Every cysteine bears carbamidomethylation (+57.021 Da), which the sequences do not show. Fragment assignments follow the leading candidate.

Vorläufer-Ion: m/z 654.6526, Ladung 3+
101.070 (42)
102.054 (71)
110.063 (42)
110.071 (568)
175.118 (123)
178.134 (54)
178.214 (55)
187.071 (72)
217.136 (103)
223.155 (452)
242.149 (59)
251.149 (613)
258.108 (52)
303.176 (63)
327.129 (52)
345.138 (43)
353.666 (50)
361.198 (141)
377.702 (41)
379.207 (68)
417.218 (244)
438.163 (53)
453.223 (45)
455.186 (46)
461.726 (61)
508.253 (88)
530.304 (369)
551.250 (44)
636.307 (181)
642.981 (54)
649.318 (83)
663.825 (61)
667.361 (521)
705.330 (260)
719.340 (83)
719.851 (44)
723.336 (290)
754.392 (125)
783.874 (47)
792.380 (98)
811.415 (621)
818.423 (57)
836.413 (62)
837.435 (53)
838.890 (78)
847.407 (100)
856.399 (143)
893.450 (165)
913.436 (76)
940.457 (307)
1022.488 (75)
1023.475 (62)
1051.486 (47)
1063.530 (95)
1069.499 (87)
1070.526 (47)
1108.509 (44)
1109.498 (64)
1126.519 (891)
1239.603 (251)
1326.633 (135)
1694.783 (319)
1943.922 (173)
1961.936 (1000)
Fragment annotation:
- 1961.936: precursor
- 723.336: y(7)
- 705.330: y(7)-H2O
- 1239.603: b(12)
- 636.307: y(6)
- 893.450: y(9)
- 1326.633: b(13)
- 1069.499: b(10)
- 663.825: b(13)²⁺
- 1051.486: b(10)-H2O
Top candidate: KKNPPSCDAALGSTM(ox)SGPK
Posterior probability: 0.35
Other possibilities: KKNPPSCDAAGLSTM(ox)SGPK (0.25)
Two adjacent residues could be the other way round.
Measured neutral mass: 1960.936 Da

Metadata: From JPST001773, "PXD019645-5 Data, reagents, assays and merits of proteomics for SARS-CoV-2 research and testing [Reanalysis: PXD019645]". Enzyme used for proteolysis: trypsin. The measurements were made on Orbitrap Fusion Lumos.